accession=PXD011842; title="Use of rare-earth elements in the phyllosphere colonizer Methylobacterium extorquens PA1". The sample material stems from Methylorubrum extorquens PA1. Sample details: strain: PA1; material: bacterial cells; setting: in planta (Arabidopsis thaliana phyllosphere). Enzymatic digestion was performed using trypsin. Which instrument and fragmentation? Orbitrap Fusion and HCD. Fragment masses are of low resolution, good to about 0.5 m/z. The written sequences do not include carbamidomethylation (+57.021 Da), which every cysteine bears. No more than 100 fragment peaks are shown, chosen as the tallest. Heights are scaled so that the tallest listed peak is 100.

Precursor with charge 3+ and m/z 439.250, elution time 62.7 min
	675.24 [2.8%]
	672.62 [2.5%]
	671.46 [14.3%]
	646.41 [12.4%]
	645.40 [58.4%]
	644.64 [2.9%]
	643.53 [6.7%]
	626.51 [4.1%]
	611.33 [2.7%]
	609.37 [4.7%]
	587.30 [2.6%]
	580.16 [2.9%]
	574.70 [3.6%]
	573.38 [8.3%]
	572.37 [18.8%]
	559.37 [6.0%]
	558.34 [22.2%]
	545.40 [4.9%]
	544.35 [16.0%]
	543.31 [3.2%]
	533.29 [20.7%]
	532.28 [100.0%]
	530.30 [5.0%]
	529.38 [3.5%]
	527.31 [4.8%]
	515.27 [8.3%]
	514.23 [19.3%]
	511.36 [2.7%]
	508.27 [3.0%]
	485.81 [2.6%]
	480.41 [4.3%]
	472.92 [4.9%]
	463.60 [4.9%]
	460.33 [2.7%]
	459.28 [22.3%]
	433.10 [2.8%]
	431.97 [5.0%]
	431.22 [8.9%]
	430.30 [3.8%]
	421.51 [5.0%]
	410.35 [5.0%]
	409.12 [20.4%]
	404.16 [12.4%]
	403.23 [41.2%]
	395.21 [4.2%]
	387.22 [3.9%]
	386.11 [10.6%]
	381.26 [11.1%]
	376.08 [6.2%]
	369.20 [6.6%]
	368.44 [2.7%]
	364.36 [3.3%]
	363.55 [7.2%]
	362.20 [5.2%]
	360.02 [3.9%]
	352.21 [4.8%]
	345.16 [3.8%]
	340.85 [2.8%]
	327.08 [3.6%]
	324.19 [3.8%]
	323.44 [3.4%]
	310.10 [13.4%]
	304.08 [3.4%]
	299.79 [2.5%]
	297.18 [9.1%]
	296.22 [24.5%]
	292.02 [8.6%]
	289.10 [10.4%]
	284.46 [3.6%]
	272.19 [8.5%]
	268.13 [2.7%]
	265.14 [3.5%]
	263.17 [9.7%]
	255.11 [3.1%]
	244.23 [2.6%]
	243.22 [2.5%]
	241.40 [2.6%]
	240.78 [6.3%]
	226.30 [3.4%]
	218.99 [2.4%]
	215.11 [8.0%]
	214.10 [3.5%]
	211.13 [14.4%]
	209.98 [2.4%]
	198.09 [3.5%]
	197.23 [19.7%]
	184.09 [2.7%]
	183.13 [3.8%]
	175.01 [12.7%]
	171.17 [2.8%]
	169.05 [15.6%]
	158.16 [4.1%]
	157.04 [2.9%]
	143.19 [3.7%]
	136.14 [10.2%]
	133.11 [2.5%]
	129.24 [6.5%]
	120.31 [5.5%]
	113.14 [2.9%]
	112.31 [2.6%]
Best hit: LPVVYVIENNR
Confidence: almost certain, 99%
Theoretical neutral mass: 1314.7296 Da
Species: Methylorubrum extorquens
Observed mass: 1314.728 Da
Ion assignments: 136.14 imm(Y) | 175.01 y1+ | 211.13 b2+ | 272.19 y2-NH3+ | 289.10 y2+ | 310.10 b3+ | 386.11 y3-NH3+ | 387.22 y3-NH3+ isotope | 403.23 y3+ | 404.16 y3+ isotope | 409.12 b4+ | 514.23 b9++ or y4-H2O+ | 532.28 y4+ | 533.29 y4+ isotope | 572.37 b5+ | 573.38 b5+ isotope | 645.40 y5+ | 646.41 y5+ isotope | 671.46 b6+ | 672.62 b6+ isotope